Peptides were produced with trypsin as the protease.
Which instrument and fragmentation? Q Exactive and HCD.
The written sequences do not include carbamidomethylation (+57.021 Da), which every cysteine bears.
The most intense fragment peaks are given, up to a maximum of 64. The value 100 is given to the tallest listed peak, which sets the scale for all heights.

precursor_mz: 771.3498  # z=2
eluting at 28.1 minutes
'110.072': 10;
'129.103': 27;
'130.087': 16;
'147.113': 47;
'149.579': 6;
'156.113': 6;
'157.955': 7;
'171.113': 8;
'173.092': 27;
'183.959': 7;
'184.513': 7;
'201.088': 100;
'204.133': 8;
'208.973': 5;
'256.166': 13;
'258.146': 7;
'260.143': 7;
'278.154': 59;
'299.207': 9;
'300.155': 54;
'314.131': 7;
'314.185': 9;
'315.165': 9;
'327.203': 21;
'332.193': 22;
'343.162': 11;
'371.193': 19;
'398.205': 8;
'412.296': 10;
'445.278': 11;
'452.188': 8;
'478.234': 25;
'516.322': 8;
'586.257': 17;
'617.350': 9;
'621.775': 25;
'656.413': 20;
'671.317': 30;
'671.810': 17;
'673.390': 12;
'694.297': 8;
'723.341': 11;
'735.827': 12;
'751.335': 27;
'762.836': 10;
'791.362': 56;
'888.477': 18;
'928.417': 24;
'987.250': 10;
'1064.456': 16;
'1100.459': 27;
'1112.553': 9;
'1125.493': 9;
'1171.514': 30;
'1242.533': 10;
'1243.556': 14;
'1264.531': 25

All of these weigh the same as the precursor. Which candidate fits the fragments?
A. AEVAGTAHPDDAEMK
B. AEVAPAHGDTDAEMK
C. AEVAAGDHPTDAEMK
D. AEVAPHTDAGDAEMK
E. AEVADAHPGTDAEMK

The answer is AEVAAGDHPTDAEMK, option C. Matches (b and y ions) = 14 for A, 15 for B, 19 for C, 14 for D and 17 for E.

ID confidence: 99%
Peak identities: 110.072 is imm H, 129.103 is y(1)-H2O, 130.087 is y(1)-NH3, 147.113 is y(1), 171.113 is int(VA), 173.092 is a(2), 201.088 is b(2), 260.143 is y(2)-H2O, 278.154 is y(2), 300.155 is b(3), 371.193 is b(4), 478.234 is y(4), 586.257 is y(11)²⁺, 621.775 is y(12)²⁺, 671.317 is y(13)²⁺, 694.297 is y(6), 723.341 is a(8), 735.827 is y(14)²⁺, 751.335 is b(8), 762.836 is prec-NH3²⁺, 791.362 is y(7), 928.417 is y(8), 1064.456 is b(11), 1100.459 is y(10), 1171.514 is y(11), 1242.533 is y(12), 1264.531 is b(13)